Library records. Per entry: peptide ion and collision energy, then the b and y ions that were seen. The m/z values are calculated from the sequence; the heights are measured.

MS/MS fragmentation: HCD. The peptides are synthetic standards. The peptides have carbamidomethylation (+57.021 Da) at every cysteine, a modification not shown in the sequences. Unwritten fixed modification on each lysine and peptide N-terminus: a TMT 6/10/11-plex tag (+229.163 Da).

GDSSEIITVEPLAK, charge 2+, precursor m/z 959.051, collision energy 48
peak_mz=287.19 y=10 id=b1+
peak_mz=376.28 y=28 id=y1+
peak_mz=402.22 y=48 id=b2+
peak_mz=447.31 y=22 id=y2+
peak_mz=489.25 y=17 id=b3+
peak_mz=560.40 y=4 id=y3+
peak_mz=576.28 y=30 id=b4+
peak_mz=657.45 y=19 id=y4+
peak_mz=705.33 y=100 id=b5+
peak_mz=818.41 y=38 id=b6+
peak_mz=931.49 y=11 id=b7+
peak_mz=1032.54 y=4 id=b8+

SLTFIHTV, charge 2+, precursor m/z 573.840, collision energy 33
peak_mz=110.07 y=79 id=imm. H
peak_mz=118.09 y=2 id=y1+
peak_mz=219.13 y=8 id=y2+
peak_mz=356.19 y=14 id=y3+
peak_mz=430.29 y=4 id=b2+
peak_mz=464.78 y=39 id=b6++
peak_mz=515.30 y=37 id=b7++
peak_mz=531.33 y=13 id=b3+
peak_mz=678.40 y=68 id=b4+
peak_mz=791.49 y=100 id=b5+
peak_mz=928.55 y=4 id=b6+

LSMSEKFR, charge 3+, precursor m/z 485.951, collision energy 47
peak_mz=175.12 y=100 id=y1+
peak_mz=322.19 y=9 id=y2+
peak_mz=340.23 y=3 id=y3++
peak_mz=343.25 y=24 id=b1+
peak_mz=430.29 y=59 id=b2+
peak_mz=557.30 y=4 id=y7++
peak_mz=561.33 y=12 id=b3+
peak_mz=567.83 y=2 id=b6++
peak_mz=648.36 y=7 id=b4+
peak_mz=679.45 y=1 id=y3+
peak_mz=777.40 y=5 id=b5+
peak_mz=1113.59 y=2 id=y7+

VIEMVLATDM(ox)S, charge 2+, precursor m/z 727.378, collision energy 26
peak_mz=253.09 y=29 id=y2+
peak_mz=329.24 y=3 id=b1+
peak_mz=368.11 y=16 id=y3+
peak_mz=442.32 y=3 id=b2+
peak_mz=469.16 y=17 id=y4+
peak_mz=540.20 y=12 id=y5+
peak_mz=571.37 y=8 id=b3+
peak_mz=653.28 y=8 id=y6+
peak_mz=702.41 y=28 id=b4+
peak_mz=801.47 y=95 id=b5+
peak_mz=914.56 y=100 id=b6+
peak_mz=985.60 y=78 id=b7+
peak_mz=1086.64 y=26 id=b8+
peak_mz=1201.67 y=30 id=b9+

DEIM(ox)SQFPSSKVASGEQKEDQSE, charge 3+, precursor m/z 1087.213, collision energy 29
peak_mz=345.20 y=50 id=b1+
peak_mz=474.24 y=33 id=b2+
peak_mz=587.32 y=33 id=b3+
peak_mz=862.95 y=17 id=b11++
peak_mz=912.48 y=17 id=b12++
peak_mz=948.00 y=17 id=b13++
peak_mz=1082.56 y=100 id=y16++
peak_mz=1096.52 y=17 id=b7+
peak_mz=1156.09 y=17 id=y17++
peak_mz=1263.64 y=17 id=y19++
peak_mz=1365.63 y=17 id=y10+
peak_mz=1436.67 y=17 id=y11+

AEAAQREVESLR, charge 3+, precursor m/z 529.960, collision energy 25
peak_mz=175.12 y=64 id=y1+
peak_mz=375.24 y=51 id=y3+
peak_mz=428.75 y=32 id=b6++
peak_mz=430.25 y=36 id=b2+
peak_mz=493.27 y=15 id=b7++
peak_mz=501.29 y=24 id=b3+
peak_mz=504.28 y=16 id=y4+
peak_mz=542.80 y=6 id=b8++
peak_mz=572.32 y=29 id=b4+
peak_mz=579.81 y=95 id=y10++
peak_mz=603.35 y=15 id=y5+
peak_mz=607.32 y=88 id=b9++
peak_mz=644.34 y=10 id=y11++
peak_mz=650.84 y=62 id=b10++
peak_mz=700.38 y=7 id=b5+
peak_mz=707.38 y=100 id=b11++
peak_mz=732.39 y=31 id=y6+

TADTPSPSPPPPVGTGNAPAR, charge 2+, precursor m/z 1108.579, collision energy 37
peak_mz=175.12 y=7 id=y1+
peak_mz=331.22 y=18 id=b1+
peak_mz=343.21 y=8 id=y3+
peak_mz=402.26 y=12 id=b2+
peak_mz=414.25 y=6 id=y4+
peak_mz=470.25 y=1 id=y10++
peak_mz=517.28 y=100 id=b3+
peak_mz=518.78 y=10 id=y11++
peak_mz=528.29 y=2 id=y5+
peak_mz=567.31 y=4 id=y12++
peak_mz=585.31 y=4 id=y6+
peak_mz=615.83 y=5 id=y13++
peak_mz=618.33 y=27 id=b4+
peak_mz=686.36 y=3 id=y7+
peak_mz=715.38 y=3 id=b5+
peak_mz=743.38 y=7 id=y8+
peak_mz=802.41 y=15 id=b6+
peak_mz=842.45 y=2 id=y9+
peak_mz=899.47 y=1 id=b7+
peak_mz=939.50 y=10 id=y10+
peak_mz=986.50 y=13 id=b8+
peak_mz=1036.55 y=19 id=y11+
peak_mz=1083.55 y=2 id=b9+
peak_mz=1133.61 y=21 id=y12+
peak_mz=1230.66 y=35 id=y13+
peak_mz=1317.69 y=5 id=y14+
peak_mz=1414.74 y=20 id=y15+
peak_mz=1501.78 y=5 id=y16+
peak_mz=1598.83 y=23 id=y17+
peak_mz=1699.88 y=9 id=y18+
peak_mz=1814.90 y=1 id=y19+

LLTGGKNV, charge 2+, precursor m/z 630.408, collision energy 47
peak_mz=343.25 y=100 id=b1+
peak_mz=456.34 y=37 id=b2+
peak_mz=514.85 y=2 id=b6++
peak_mz=557.39 y=14 id=b3+
peak_mz=571.87 y=2 id=b7++
peak_mz=589.39 y=6 id=y3+
peak_mz=614.41 y=8 id=b4+
peak_mz=646.41 y=7 id=y4+
peak_mz=671.43 y=8 id=b5+
peak_mz=703.43 y=17 id=y5+
peak_mz=804.48 y=16 id=y6+
peak_mz=917.56 y=8 id=y7+

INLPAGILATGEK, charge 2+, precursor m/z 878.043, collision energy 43
peak_mz=343.25 y=51 id=b1+
peak_mz=376.28 y=28 id=y1+
peak_mz=457.30 y=100 id=b2+
peak_mz=505.32 y=5 id=y2+
peak_mz=562.34 y=14 id=y3+
peak_mz=570.38 y=24 id=b3+
peak_mz=663.39 y=12 id=y4+
peak_mz=667.43 y=2 id=b4+
peak_mz=734.42 y=10 id=y5+
peak_mz=738.47 y=4 id=b5+
peak_mz=795.49 y=8 id=b6+
peak_mz=847.51 y=7 id=y6+
peak_mz=908.58 y=5 id=b7+
peak_mz=960.59 y=1 id=y7+
peak_mz=1017.61 y=4 id=y8+
peak_mz=1021.66 y=2 id=b8+
peak_mz=1088.65 y=2 id=y9+
peak_mz=1092.70 y=1 id=b9+
peak_mz=1185.70 y=8 id=y10+

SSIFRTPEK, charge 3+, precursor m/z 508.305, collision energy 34
peak_mz=301.69 y=47 id=y3++
peak_mz=317.20 y=8 id=b1+
peak_mz=352.21 y=11 id=y4++
peak_mz=376.28 y=43 id=y1+
peak_mz=404.23 y=15 id=b2+
peak_mz=410.75 y=82 id=b5++
peak_mz=430.26 y=6 id=y5++
peak_mz=461.27 y=23 id=b6++
peak_mz=503.80 y=8 id=y6++
peak_mz=505.32 y=29 id=y2+
peak_mz=509.80 y=2 id=b7++
peak_mz=517.32 y=68 id=b3+
peak_mz=560.34 y=10 id=y7++
peak_mz=574.32 y=17 id=b8++
peak_mz=602.37 y=100 id=y3+
peak_mz=603.86 y=12 id=y8++
peak_mz=664.39 y=21 id=b4+
peak_mz=703.42 y=36 id=y4+

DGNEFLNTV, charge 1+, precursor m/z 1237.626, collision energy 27
peak_mz=345.20 y=25 id=b1+
peak_mz=402.22 y=4 id=b2+
peak_mz=516.26 y=17 id=b3+
peak_mz=645.30 y=64 id=b4+
peak_mz=792.37 y=93 id=b5+
peak_mz=893.44 y=2 id=y8+
peak_mz=905.46 y=100 id=b6+
peak_mz=1019.50 y=76 id=b7+
peak_mz=1120.55 y=52 id=b8+

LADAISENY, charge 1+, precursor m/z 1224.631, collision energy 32
peak_mz=296.12 y=1 id=y2+
peak_mz=343.25 y=21 id=b1+
peak_mz=414.29 y=16 id=b2+
peak_mz=512.20 y=1 id=y4+
peak_mz=529.32 y=100 id=b3+
peak_mz=600.36 y=78 id=b4+
peak_mz=713.44 y=52 id=b5+
peak_mz=800.47 y=21 id=b6+
peak_mz=929.51 y=24 id=b7+
peak_mz=1043.56 y=17 id=b8+